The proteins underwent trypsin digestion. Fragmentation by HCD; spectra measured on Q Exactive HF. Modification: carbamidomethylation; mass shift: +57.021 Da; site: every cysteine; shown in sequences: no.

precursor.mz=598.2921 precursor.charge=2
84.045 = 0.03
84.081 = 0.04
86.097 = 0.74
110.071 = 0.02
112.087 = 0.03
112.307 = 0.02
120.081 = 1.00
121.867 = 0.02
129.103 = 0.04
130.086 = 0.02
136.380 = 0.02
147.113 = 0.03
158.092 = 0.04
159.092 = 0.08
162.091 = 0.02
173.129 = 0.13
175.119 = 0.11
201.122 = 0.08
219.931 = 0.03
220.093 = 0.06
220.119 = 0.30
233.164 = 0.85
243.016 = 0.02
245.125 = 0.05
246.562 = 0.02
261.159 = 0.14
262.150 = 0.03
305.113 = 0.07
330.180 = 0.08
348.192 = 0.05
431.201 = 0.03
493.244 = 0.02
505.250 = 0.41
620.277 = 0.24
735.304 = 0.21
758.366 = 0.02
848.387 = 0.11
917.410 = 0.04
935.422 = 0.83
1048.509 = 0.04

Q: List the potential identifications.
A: {"FISLDDGWSR": "very high, 99%"}

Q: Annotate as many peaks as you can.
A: 175.12 y1+, 262.15 y2+, 505.25 y4+, 620.28 y5+, 735.30 y6+, 848.39 y7+, 935.42 y8+, 1048.51 y9+, 261.16 b2+, 348.19 b3+, 158.09 y1-NH3+, 245.13 y2-NH3+, 431.20 y3-NH3+, 917.41 y8-H2O+, 330.18 b3-H2O+, 233.16 a2+, 173.13 internal IS-CO, 201.12 internal IS, 86.10 immonium L/I, 112.09 immonium R-NH3, 120.08 immonium F, 159.09 immonium W